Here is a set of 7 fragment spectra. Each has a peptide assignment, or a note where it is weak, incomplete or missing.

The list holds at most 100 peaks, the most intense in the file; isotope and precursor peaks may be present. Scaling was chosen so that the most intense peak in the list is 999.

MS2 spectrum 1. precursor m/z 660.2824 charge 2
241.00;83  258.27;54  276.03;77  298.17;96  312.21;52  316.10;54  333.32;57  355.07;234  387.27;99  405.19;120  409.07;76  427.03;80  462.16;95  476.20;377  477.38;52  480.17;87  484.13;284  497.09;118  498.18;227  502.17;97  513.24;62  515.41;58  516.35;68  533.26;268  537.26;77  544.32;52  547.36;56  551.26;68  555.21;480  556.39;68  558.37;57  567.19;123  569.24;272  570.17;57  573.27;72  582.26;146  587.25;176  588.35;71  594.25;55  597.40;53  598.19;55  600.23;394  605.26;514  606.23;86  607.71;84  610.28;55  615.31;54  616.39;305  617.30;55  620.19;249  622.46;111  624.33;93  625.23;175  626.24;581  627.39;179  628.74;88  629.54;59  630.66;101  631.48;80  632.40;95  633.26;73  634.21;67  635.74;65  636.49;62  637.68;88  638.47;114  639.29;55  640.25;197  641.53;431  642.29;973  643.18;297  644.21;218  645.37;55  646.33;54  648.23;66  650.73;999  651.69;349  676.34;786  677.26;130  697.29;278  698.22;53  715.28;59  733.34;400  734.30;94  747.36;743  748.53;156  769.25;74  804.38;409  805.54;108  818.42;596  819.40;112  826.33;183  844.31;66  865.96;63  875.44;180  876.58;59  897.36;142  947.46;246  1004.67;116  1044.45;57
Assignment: EGE(+57.02)EAAAEAEEK, 0.35; else E(+57.02)GEEAAAEAEEK, 0.20; else EGEE(+57.02)AAAEAEEK, 0.15; else something else, 0.30
The doubt is over which residue is modified.
Peak assignments for the leading candidate:
y(2): 276.03
b(3)-H2O: 355.07
y(3): 405.19
y(4): 476.20
y(4) M+1: 477.38
b(4)-H2O: 484.13
b(4): 502.17
b(5)-H2O: 555.21
b(5)-H2O M+1: 556.39
b(5): 573.27
y(5): 605.26
y(5) M+1: 606.23
b(6)-H2O: 626.24
b(6)-H2O M+1: 627.39
y(6): 676.34
y(6) M+1: 677.26
b(7)-H2O: 697.29
b(7)-H2O M+1: 698.22
b(7): 715.28
y(7): 747.36
y(7) M+1: 748.53
y(8): 818.42
y(8) M+1: 819.40
b(8)-H2O: 826.33
b(8): 844.31
b(9)-H2O: 897.36
y(9): 947.46
b(10): 1044.45

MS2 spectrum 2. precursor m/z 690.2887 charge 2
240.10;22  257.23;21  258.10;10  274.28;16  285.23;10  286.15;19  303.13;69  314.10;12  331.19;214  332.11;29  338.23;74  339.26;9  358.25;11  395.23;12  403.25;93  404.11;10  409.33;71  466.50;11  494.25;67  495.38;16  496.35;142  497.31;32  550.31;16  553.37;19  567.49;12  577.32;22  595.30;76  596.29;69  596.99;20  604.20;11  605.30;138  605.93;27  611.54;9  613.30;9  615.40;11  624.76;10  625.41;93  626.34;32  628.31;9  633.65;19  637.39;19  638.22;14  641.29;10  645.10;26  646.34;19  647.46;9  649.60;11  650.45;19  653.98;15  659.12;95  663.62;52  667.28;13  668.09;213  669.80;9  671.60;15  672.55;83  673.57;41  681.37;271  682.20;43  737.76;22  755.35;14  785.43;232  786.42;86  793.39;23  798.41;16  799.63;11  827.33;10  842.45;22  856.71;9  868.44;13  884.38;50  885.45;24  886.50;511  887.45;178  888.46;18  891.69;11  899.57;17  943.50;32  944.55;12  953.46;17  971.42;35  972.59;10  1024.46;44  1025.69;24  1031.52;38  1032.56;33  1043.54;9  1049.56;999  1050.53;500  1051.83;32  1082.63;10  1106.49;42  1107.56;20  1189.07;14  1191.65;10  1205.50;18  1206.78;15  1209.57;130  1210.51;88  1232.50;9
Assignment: (+57.02)-LC(+57.02)YTC(+57.02)ESAYR, 0.65; else something else, 0.35
Peak assignments:
b(2): 331.19
y(2): 338.23
y(3): 409.33
b(3): 494.25
b(3) M+1: 495.38
y(4): 496.35
y(4) M+1: 497.31
b(4)-H2O: 577.32
b(4): 595.30
y(9)²⁺: 605.30
y(5): 625.41
y(5) M+1: 626.34
prec-H2O²⁺: 681.37
y(6): 785.43
y(6) M+1: 786.42
b(6): 884.38
b(6) M+1: 885.45
y(7): 886.50
y(7) M+1: 887.45
a(7): 943.50
b(7): 971.42
b(7) M+1: 972.59
b(8)-H2O: 1024.46
y(8)-H2O: 1031.52
y(8): 1049.56
y(8) M+1: 1050.53
y(9): 1209.57
y(9) M+1: 1210.51

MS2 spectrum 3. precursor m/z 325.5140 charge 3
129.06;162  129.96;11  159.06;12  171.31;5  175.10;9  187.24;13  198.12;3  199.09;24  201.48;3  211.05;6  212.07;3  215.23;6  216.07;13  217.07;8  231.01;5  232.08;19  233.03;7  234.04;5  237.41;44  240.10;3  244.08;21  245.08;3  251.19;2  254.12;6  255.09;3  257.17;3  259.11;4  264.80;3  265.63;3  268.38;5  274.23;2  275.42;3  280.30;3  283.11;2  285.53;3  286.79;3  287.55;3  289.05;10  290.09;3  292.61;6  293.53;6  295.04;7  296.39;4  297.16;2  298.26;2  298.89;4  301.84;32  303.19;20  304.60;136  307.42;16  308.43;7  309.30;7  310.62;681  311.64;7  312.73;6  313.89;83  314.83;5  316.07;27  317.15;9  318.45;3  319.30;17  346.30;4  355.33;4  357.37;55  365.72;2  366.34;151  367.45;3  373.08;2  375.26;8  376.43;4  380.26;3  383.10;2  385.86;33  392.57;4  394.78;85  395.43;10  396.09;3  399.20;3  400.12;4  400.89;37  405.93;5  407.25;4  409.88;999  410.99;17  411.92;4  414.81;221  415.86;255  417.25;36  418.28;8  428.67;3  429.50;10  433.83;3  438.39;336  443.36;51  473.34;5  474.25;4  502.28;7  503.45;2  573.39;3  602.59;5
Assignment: (+57.02)-VSEEAVKR, 0.55; else VSE(+57.02)EAVKR, 0.05; else VSEE(+57.02)AVKR, 0.05; else something else, 0.35
The doubt is over which residue is modified.
Peak assignments for the leading candidate:
a(1): 129.06
y(4)²⁺: 237.41
b(2): 244.08
y(5)²⁺: 301.84
y(6)-H2O²⁺: 357.37
y(6)²⁺: 366.34
y(7)²⁺: 409.88

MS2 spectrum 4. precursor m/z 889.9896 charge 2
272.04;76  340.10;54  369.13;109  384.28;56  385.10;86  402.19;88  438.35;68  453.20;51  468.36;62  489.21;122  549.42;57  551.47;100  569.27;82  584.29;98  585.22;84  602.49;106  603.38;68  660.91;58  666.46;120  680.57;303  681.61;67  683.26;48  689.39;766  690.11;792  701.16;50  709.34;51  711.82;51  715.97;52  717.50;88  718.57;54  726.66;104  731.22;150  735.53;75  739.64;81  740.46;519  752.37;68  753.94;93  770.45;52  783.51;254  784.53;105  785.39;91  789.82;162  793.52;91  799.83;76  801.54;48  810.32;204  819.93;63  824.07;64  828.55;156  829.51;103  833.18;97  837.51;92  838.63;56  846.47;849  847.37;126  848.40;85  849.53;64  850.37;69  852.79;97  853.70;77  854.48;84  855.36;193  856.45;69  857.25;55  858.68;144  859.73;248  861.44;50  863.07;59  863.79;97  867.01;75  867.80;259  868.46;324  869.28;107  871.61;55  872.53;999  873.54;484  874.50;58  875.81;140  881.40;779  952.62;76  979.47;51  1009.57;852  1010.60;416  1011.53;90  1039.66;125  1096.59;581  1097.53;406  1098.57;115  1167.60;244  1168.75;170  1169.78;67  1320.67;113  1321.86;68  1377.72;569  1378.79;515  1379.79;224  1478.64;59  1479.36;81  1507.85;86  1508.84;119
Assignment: NSVTPLASPEPTK(+57.02)KPR, 0.60; else NSVTPLASPE(+57.02)PTKKPR, 0.10; else something else, 0.30
The doubt is over which residue is modified.
Peak assignments for the leading candidate:
y(2): 272.04
b(4)-H2O: 384.28
b(4)-NH3: 385.10
b(4): 402.19
a(6) or y(10)²⁺: 584.29
b(7)-NH3: 666.46
y(12)-H2O²⁺: 680.57
b(7): 683.26
y(12)²⁺: 689.39
b(8)-H2O: 752.37
b(8): 770.45
y(6): 783.51
y(6) M+1: 784.53
y(15)²⁺: 833.18
b(9)-NH3: 850.37
prec-H2O²⁺: 881.40
b(10)-NH3: 979.47
y(8): 1009.57
y(8) M+1: 1010.60
y(9): 1096.59
y(9) M+1: 1097.53
y(10): 1167.60
y(10) M+1: 1168.75
y(12): 1377.72
y(12) M+1: 1378.79
b(14): 1507.85

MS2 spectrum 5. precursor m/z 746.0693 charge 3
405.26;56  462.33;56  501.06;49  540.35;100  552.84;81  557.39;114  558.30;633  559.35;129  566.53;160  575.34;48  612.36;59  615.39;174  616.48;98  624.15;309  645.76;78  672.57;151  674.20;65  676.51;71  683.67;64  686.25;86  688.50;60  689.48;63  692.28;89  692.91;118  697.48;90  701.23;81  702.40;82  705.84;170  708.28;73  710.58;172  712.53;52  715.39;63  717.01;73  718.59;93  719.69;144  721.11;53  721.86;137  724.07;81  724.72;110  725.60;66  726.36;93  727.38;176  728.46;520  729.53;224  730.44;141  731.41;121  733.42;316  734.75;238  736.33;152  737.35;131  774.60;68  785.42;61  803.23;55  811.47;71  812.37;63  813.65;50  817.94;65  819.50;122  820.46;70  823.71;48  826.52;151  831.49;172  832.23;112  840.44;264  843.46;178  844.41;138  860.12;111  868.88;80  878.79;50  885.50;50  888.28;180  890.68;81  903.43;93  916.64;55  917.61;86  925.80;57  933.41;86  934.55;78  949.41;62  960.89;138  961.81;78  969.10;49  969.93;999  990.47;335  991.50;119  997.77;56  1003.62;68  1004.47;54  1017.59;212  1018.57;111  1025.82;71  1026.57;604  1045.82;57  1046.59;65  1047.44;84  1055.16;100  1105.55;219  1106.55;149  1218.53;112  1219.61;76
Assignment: (+57.02)-KLYLNSNKLDFDGLPSGIGK, 0.50; else K(+57.02)LYLNSNKLDFDGLPSGIGK, 0.10; else something else, 0.40
The doubt is over which residue is modified.
Peak assignments for the leading candidate:
b(3): 462.33
y(6)-H2O: 540.35
b(4)-H2O: 557.39
y(6): 558.30
y(6) M+1: 559.35
b(9)²⁺: 566.53
b(4): 575.34
b(10)²⁺: 624.15
b(5): 689.48
b(11)²⁺ or b(19)³⁺: 697.48
y(8): 728.46
y(8) M+1: 729.53
b(14)²⁺: 840.44
y(9): 843.46
y(17)²⁺ or b(15)²⁺: 888.28
y(18)²⁺: 969.93
y(10): 990.47
y(10) M+1: 991.50
y(11): 1105.55
y(11) M+1: 1106.55

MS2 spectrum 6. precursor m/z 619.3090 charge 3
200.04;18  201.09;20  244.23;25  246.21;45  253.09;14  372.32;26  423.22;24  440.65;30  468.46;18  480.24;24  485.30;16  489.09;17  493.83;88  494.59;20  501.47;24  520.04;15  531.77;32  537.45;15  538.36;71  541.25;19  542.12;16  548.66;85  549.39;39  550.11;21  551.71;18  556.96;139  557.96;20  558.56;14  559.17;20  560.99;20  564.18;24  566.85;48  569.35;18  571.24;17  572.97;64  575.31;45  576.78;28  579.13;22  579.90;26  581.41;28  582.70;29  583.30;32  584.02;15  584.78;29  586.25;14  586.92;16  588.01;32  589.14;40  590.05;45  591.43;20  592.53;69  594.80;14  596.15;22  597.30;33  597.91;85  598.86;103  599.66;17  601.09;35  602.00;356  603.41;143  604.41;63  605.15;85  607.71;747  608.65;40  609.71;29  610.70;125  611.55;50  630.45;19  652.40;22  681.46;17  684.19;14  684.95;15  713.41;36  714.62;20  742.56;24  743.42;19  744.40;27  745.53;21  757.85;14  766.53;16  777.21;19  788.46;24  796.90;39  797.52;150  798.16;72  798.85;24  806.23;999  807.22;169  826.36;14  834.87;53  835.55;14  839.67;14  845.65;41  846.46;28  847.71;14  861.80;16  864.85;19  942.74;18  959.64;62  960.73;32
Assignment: (+57.02)-STPKQNPSNTNEEKPK, 0.70; else something else, 0.30
Peak assignments:
y(2): 244.23
b(2): 246.21
y(3): 372.32
y(4): 501.47
b(10)-NH3²⁺: 548.66
b(10)²⁺: 556.96
b(5)-H2O: 581.41
b(11)-H2O²⁺: 605.15
b(6): 713.41
y(6): 744.40
y(14)²⁺: 806.23
y(7): 845.65
y(7) M+1: 846.46
y(8): 959.64
y(8) M+1: 960.73

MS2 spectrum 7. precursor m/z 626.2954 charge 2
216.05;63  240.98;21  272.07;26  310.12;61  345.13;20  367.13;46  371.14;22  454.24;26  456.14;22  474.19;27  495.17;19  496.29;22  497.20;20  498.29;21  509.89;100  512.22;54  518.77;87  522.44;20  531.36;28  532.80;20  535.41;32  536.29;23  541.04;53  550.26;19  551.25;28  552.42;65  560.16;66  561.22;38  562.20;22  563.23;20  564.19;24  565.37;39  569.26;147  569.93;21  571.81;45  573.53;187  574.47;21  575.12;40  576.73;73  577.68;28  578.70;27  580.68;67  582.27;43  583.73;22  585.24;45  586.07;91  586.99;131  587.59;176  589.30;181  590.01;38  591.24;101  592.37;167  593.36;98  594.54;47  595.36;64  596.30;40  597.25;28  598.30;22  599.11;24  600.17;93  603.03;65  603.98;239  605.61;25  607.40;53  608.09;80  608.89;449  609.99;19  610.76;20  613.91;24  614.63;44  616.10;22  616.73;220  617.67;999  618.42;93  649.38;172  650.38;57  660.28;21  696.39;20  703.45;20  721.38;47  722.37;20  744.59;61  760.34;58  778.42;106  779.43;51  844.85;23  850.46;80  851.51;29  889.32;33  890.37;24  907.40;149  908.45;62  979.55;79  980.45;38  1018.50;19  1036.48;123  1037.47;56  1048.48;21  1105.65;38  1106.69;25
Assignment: NTEEEGPK(+57.02)YK, 0.65; else NTEEEGPKYK(+57.02), 0.10; else something else, 0.25
The doubt is over which residue is modified.
Peak assignments for the leading candidate:
b(2): 216.05
y(2): 310.12
b(3): 345.13
b(4)-H2O: 456.14
b(4): 474.19
y(8)-H2O²⁺: 509.89
y(8)²⁺: 518.77
y(9)²⁺: 569.26
b(5)-H2O: 585.24
y(4): 592.37
prec-H2O²⁺: 617.67
y(5): 649.38
y(5) M+1: 650.38
b(6): 660.28
y(6): 778.42
y(6) M+1: 779.43
y(7): 907.40
y(7) M+1: 908.45
y(8)-H2O: 1018.50
y(8): 1036.48
y(8) M+1: 1037.47

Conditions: Organism: Mus musculus. The study identifies proteins that associate with PDZD8 in mouse neuroblastoma Neuro2A cells. FLAG-PDZD8 complexes were immunopurified from cells stably expressing FLAG-PDZD8 or a control vector, and peptides found in the control were subtracted to define PDZD8 interactors. Enzyme: trypsin. Instrument used: LTQ Orbitrap. Low-resolution MS/MS; allow 0.5 m/z on fragment masses.